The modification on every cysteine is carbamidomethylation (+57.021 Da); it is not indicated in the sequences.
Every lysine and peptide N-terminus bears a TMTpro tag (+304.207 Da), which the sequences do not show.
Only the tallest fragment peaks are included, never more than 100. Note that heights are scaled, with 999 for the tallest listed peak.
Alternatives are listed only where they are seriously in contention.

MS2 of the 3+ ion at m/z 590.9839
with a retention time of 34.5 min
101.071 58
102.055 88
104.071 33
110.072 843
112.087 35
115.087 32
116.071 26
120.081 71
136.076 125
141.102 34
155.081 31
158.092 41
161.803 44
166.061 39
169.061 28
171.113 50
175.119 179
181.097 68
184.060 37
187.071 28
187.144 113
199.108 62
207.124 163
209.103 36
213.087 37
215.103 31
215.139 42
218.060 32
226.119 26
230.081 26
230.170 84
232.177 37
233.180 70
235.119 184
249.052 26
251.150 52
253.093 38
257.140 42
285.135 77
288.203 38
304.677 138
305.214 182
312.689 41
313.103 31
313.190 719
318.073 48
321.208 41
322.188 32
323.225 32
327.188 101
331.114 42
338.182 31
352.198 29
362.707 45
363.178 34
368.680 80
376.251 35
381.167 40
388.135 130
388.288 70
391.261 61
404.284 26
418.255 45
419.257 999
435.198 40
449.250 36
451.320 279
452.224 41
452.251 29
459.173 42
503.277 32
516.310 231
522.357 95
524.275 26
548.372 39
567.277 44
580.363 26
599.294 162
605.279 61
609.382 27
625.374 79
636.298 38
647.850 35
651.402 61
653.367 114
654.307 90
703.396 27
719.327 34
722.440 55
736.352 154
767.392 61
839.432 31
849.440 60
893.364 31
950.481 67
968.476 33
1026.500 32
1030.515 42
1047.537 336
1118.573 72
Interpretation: NPHAPTIHFNYR, probability 99%
Modified residues: only the fixed ones
Molecular formula: C75[13C]7H120N22[15N]2O20
Calculated monoisotopic mass: 1769.9286 Da
Matched intensity: 59%
Backbone bonds with an ion: 11 of 11
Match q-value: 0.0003
Taxon: Homo sapiens
Order not shown by the fragments: none
Fragment ions: y1 +R = 175.119; y2 +Y = 338.182; y3 +N = 452.224; y4 +F = 599.294; y5 +H = 736.352; y5++ = 368.680; y6 +I = 849.440; y7 +T = 950.481; y8 +P = 1047.537; y8++ = 524.275; y9 +A = 1118.573; b1 +N = 419.257; b2 +P = 516.310; b3 +H = 653.367; b3++ = 327.188; b4++ +A = 362.707; y1-NH3 = 158.092; y3-NH3 = 435.198; y5-NH3 = 719.327; y8-NH3 = 1030.515; a1 = 391.261; a3 = 625.374; int PT-CO = 171.113; int PT-H2O = 181.097; int TI-CO = 187.144; int PT = 199.108; int PH-CO = 207.124; int HA = 209.103; int TI = 215.139; int PH = 235.119; int IH = 251.150; int HF-CO = 257.140; int HF = 285.135; int TIH = 352.198; int PTIH = 449.250; imm(H) = 110.072; imm(R-NH3) = 112.087; imm(F) = 120.081; imm(Y) = 136.076; tag ion = 305.214

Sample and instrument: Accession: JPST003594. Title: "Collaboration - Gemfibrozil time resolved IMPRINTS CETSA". Sample from Homo sapiens. Conditions of this sample: strain: PC3; fraction: 12. Protein digestion was performed with trypsin. The fragmentation method was HCD, and the measurements were made on Q Exactive.